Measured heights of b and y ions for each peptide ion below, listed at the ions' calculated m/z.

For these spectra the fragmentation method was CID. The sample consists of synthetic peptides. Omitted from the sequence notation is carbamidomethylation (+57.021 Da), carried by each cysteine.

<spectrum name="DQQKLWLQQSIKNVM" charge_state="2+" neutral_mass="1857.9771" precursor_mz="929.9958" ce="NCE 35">
<mz>372.151 474.253 491.265 500.246 604.349 613.330 628.325 684.867 691.381 744.424 748.915 799.410 805.936 808.453 819.439 855.470 872.482 912.494 947.498 1040.552 1060.582 1168.611 1246.661 1255.643 1359.745 1368.727 1487.840 1496.822</mz>
<intensity>5.0 2.0 15.0 6.0 4.0 17.0 2.0 2.0 9.0 3.0 4.0 27.0 37.0 5.0 6.0 100.0 23.0 34.0 4.0 12.0 21.0 10.0 24.0 5.0 11.0 21.0 3.0 5.0</intensity>
<label>"b3+" "y8++" "y4+" "b4+" "y5+" "b5+" "b10++" "b11++" "y6+" "y12++" "b12++" "b6+" "b13++" "y13++" "y7+" "b14++" "y14++" "b7+" "y8+" "b8+" "y9+" "b9+" "y10+" "b10+" "y11+" "b11+" "y12+" "b12+"</label>
</spectrum>

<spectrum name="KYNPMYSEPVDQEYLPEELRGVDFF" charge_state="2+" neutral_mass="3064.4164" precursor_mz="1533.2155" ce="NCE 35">
<mz>634.302 740.373 797.365 853.457 884.397 977.948 982.499 1013.440 1110.492 1111.542 1208.595 1209.561 1241.583 1321.679 1324.588 1387.636 1452.646 1484.742 1581.689 1613.785 1741.843 1744.752 1856.870 1857.836 1955.938</mz>
<intensity>3.7 3.7 9.8 13.4 4.9 2.4 8.5 23.2 1.2 3.7 95.1 100.0 4.9 21.9 50.0 2.4 8.5 12.2 3.7 4.9 35.4 11.0 7.3 32.9 1.2</intensity>
<label>"b5+" "y6+" "b6+" "y7+" "b7+" "b16++" "y8+" "b8+" "b9+" "y9+" "y10+" "b10+" "b20++" "y11+" "b11+" "y23++" "b12+" "y12+" "b13+" "y13+" "y14+" "b14+" "y15+" "b15+" "y16+"</label>
</spectrum>

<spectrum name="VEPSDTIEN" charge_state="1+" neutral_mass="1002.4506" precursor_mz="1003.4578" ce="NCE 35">
<mz>476.235 528.230 629.278 742.362 775.347 871.404 904.389</mz>
<intensity>1.0 2.0 4.0 38.0 100.0 43.0 2.0</intensity>
<label>"y4+" "b5+" "b6+" "b7+" "y7+" "b8+" "y8+"</label>
</spectrum>

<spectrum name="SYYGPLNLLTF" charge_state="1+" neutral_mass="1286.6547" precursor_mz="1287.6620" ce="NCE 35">
<mz>607.345 681.324 720.429 795.367 817.482 874.503 908.451 1021.535 1037.567 1122.583 1200.630</mz>
<intensity>2.4 12.0 2.4 16.9 33.7 61.4 72.3 84.3 79.5 100.0 2.4</intensity>
<label>"y5+" "b6+" "y6+" "b7+" "y7+" "y8+" "b8+" "b9+" "y9+" "b10+" "y10+"</label>
</spectrum>

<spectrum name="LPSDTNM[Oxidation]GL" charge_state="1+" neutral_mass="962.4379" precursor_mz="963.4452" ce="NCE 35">
<mz>336.159 413.203 450.202 514.251 551.249 628.294 666.276 753.308 775.329 832.351 850.361</mz>
<intensity>9.0 15.0 19.0 26.0 27.0 54.0 12.0 24.0 61.0 39.0 100.0</intensity>
<label>"y3+" "b4+" "y4+" "b5+" "y5+" "b6+" "y6+" "y7+" "b7+" "b8+" "y8+"</label>
</spectrum>

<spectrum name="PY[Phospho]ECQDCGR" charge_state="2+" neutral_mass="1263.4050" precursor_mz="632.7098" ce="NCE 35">
<mz>232.140 341.090 392.171 398.147 462.669 470.132 507.198 584.183 758.221 795.287 873.248 924.330 1033.279 1090.301 1167.359</mz>
<intensity>6.0 46.0 100.0 4.0 1.0 29.0 32.0 12.0 12.0 37.0 66.0 68.0 3.0 2.0 21.0</intensity>
<label>"y2+" "b2+" "y3+" "y6++" "y7++" "b3+" "y4+" "y8++" "b5+" "y6+" "b6+" "y7+" "b7+" "b8+" "y8+"</label>
</spectrum>

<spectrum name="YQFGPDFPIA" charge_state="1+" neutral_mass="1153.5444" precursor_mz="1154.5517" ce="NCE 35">
<mz>439.198 447.260 496.219 562.287 659.340 708.299 716.361 855.367 863.430 952.420 1065.504</mz>
<intensity>4.0 10.0 2.0 3.0 22.0 13.0 29.0 100.0 55.0 9.0 54.0</intensity>
<label>"b3+" "y4+" "b4+" "y5+" "y6+" "b6+" "y7+" "b7+" "y8+" "b8+" "b9+"</label>
</spectrum>

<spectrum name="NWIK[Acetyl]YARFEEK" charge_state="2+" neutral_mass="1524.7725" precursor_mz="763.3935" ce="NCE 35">
<mz>276.155 301.130 354.687 405.198 414.214 487.764 552.266 556.790 561.298 584.319 613.332 625.819 690.341 706.372 708.367 747.382 779.405 818.420 942.468 974.521 1112.573 1121.589 1225.658 1250.632 1379.674</mz>
<intensity>17.0 23.0 1.0 4.0 31.0 2.0 16.0 8.0 3.0 11.0 40.0 5.0 9.0 28.0 24.0 5.0 27.0 4.0 67.0 33.0 90.0 13.0 50.0 100.0 47.0</intensity>
<label>"y2+" "b2+" "y5++" "y3+" "b3+" "b7++" "y4+" "y8++" "b8++" "b4+" "y9++" "b9++" "b10++" "y10++" "y5+" "b5+" "y6+" "b6+" "y7+" "b7+" "y8+" "b8+" "y9+" "b9+" "b10+"</label>
</spectrum>

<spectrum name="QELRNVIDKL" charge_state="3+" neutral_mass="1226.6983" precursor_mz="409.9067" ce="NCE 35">
<mz>244.658 371.193 375.224 429.264 485.806 488.308 548.809 550.327</mz>
<intensity>6.7 6.7 33.3 13.3 26.7 100.0 26.7 6.7</intensity>
<label>"y4++" "b3+" "y3+" "y7++" "y8++" "y4+" "b9++" "y9++"</label>
</spectrum>

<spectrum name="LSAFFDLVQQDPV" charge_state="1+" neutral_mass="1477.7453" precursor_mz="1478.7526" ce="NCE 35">
<mz>586.283 681.324 685.352 794.408 798.436 893.477 913.463 1021.535 1149.594 1207.599 1264.621 1361.674</mz>
<intensity>6.0 6.0 3.0 8.0 2.0 23.0 2.0 20.0 25.0 5.0 100.0 4.0</intensity>
<label>"y5+" "b6+" "y6+" "b7+" "y7+" "b8+" "y8+" "b9+" "b10+" "y10+" "b11+" "b12+"</label>
</spectrum>

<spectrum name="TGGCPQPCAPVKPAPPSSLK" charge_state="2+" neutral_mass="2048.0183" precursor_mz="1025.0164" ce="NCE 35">
<mz>376.129 434.261 531.314 596.358 601.240 627.292 628.366 676.374 698.293 699.404 724.900 788.929 796.456 837.456 858.323 895.422 917.471 924.551 929.360 945.982 951.964 974.493 1120.672 1125.482 1191.710 1253.577 1350.629 1351.740 1421.666 1448.793 1518.719 1576.852 1673.904 1702.804</mz>
<intensity>5.0 1.0 6.0 1.0 11.0 1.0 44.0 1.0 1.0 3.0 29.0 1.0 44.0 60.0 5.0 3.0 10.0 21.0 30.0 17.0 7.0 7.0 59.0 16.0 16.0 11.0 2.0 5.0 31.0 100.0 2.0 1.0 10.0 2.0</intensity>
<label>"b4+" "y4+" "y5+" "y12++" "b6+" "b12++" "y6+" "y13++" "b7+" "y7+" "y14++" "y15++" "y8+" "y16++" "b8+" "b18++" "y17++" "y9+" "b9+" "y18++" "b19++" "y19++" "y11+" "b11+" "y12+" "b12+" "b13+" "y13+" "b14+" "y14+" "b15+" "y15+" "y16+" "b17+"</label>
</spectrum>